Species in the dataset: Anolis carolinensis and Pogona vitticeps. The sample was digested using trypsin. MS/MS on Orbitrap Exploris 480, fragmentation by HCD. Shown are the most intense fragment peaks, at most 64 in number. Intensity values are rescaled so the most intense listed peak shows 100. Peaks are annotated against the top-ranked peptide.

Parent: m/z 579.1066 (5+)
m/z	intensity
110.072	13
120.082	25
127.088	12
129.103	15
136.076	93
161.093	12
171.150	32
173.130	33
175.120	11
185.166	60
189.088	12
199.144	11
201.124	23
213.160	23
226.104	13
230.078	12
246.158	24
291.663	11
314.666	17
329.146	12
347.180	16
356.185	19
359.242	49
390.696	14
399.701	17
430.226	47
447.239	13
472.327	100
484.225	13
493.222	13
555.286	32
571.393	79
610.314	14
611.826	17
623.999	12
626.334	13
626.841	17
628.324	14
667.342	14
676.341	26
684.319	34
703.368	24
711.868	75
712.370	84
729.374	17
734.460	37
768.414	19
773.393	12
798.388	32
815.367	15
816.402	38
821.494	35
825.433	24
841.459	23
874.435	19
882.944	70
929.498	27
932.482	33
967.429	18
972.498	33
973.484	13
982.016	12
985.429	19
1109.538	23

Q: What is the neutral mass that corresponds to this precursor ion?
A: Taking the proton mass 1.00728 off the m/z and then multiplying by 5 gives 2890.497 Da.

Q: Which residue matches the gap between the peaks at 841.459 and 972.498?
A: Here the gap is 131.039, a match for methionine (M) with its residue mass of 131.040.

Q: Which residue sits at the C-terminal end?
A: Lysine, i.e. K.

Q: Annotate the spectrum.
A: Y immonium = 136.076 | y11 2+ isotope = 712.370 | y11 2+ = 711.868 | y14 2+ = 882.944 | int(LV-CO) = 185.166 | b3 = 430.226 | b7 = 816.402 | y7 = 972.498 | int(SL-CO) = 173.130 | y15 2+ = 932.482 | int(VV-CO) = 171.150 | y8 2+ = 555.286 | b7-H2O = 798.388 | b8 = 929.498 | y10 2+ = 676.341 | F immonium = 120.082 | y13 2+ = 825.433 | int(LV) = 213.160 | y6 = 841.459 | int(SL) = 201.124 | y8 = 1109.538 | y14-NH3 2+ = 874.435 | b6-H2O 2+ = 356.185 | y12 2+ = 768.414 | b7-H2O 2+ = 399.701 | y9 2+ = 611.826 | b5 2+ = 314.666 | b6 = 729.374 | y1-H2O = 129.103 | b5 = 628.324 | b5-H2O = 610.314 | y10-H2O 2+ = 667.342 | H immonium = 110.072 | y16-NH3 2+ = 973.484 | int(TS-CO) = 161.093 | b2-NH3 2+ = 127.088 | int(DN) = 230.078 | y16 2+ = 982.016 | int(TS) = 189.088 | int(VDN) = 329.146 | int(VV) = 199.144

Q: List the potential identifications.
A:
- RLC(+57.02)PTTSLVVDNLAELHMYEFRVK, probability 0.99

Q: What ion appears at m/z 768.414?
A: m/z 768.414 corresponds to y12 2+, i.e. the last 12 residues (LAELHMYEFRVK), charge 2+.